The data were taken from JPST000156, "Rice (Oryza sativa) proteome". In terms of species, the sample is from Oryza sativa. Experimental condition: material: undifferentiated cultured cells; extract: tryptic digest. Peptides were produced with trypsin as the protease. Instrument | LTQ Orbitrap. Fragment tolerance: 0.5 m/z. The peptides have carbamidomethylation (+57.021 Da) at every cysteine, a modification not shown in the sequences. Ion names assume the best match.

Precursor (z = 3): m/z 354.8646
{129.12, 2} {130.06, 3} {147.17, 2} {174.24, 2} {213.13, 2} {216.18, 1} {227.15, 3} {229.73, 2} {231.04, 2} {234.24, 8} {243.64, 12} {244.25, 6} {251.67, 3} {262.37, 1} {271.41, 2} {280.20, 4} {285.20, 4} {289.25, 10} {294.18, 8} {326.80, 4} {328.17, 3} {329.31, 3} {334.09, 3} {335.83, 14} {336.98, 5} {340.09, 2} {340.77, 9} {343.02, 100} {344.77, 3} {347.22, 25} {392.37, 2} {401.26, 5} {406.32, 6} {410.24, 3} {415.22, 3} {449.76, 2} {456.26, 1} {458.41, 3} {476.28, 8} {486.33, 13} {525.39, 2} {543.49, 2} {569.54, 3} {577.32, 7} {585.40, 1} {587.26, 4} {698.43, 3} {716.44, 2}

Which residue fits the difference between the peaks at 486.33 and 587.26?
With a residue mass of 101.05, threonine (T) matches the gap of 100.93.

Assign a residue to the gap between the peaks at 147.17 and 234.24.
That is a gap of 87.07, so it matches serine (S) (residue mass 87.03).

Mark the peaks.
  147.17 y1
  234.24 y2
  347.22 y3
  476.28 y4
  577.32 y5
  289.25 y5(2+)
  410.24 y7(2+)
  486.33 b4
  243.64 b4(2+)
  587.26 b5
  294.18 b5(2+)
  415.22 b7(2+)
  130.06 y1-NH3
  227.15 b2-NH3

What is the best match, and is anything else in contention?
#1 SRIETELSK	0.99

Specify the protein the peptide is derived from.
14-3-3-like protein GF14-F (GF14F, Q06967), residues 93 to 101.

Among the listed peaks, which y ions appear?
y1, y2, y3, y4, y5 and y7.